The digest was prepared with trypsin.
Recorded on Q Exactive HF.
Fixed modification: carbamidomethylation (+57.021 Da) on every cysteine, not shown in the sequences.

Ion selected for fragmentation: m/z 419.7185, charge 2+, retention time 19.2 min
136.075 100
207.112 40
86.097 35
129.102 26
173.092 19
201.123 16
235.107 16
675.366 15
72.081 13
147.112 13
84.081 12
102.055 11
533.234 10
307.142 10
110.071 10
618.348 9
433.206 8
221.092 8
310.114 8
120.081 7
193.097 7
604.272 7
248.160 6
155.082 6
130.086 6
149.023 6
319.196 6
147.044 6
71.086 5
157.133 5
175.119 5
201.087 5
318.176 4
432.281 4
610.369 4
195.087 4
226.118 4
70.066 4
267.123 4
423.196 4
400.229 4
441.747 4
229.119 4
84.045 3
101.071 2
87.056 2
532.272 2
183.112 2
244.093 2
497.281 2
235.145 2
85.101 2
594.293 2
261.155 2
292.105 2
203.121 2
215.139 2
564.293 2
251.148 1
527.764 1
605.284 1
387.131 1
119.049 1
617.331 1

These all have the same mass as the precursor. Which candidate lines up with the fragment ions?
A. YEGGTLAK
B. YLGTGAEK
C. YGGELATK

Answer: C

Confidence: 99%
Assigned peaks: imm(E-18) (84.045) | imm(K-17) (84.081) | imm(L/I) (86.097) | imm(E) (102.055) | y1-18 (129.102) | y1-17 (130.086) | imm(Y) (136.075) | y1 (147.112) | a2 (193.097) | b2 (221.092) | internal GGE (244.093) | y2 (248.160) | y3 (319.196) | y4 (432.281) | y6 (618.348) | y7 (675.366)